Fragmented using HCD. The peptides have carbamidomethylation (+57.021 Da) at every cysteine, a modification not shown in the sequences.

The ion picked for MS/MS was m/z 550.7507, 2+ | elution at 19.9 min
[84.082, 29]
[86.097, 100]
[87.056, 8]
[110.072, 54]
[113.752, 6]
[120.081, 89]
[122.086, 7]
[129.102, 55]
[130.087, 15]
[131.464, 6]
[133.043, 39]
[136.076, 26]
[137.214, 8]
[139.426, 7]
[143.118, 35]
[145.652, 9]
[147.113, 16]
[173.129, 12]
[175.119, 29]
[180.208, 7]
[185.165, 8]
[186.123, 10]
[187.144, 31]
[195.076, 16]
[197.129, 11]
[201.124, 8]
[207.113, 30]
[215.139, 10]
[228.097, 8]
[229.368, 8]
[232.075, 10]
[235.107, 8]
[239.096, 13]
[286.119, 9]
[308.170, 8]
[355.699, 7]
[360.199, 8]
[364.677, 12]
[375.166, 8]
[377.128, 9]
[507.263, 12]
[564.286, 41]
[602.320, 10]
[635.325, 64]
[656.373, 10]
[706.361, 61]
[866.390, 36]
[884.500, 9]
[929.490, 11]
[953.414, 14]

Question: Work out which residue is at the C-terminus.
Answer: R, that is, arginine.

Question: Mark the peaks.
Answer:
- 175.12: y1
- 360.20: y3
- 507.26: y4
- 564.29: y5
- 635.33: y6
- 706.36: y7
- 866.39: y8
- 953.41: y9
- 235.11: b2
- 377.13: b3-H2O
- 207.11: a2
- 120.08: Imm-F
- 133.04: Imm-C(cam)

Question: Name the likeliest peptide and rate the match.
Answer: FSCAAGFGQR
How sure: high, 99%

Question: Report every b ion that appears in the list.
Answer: b2.

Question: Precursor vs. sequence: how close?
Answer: The theoretical m/z is 550.7507, which gives an error of -0.1 ppm.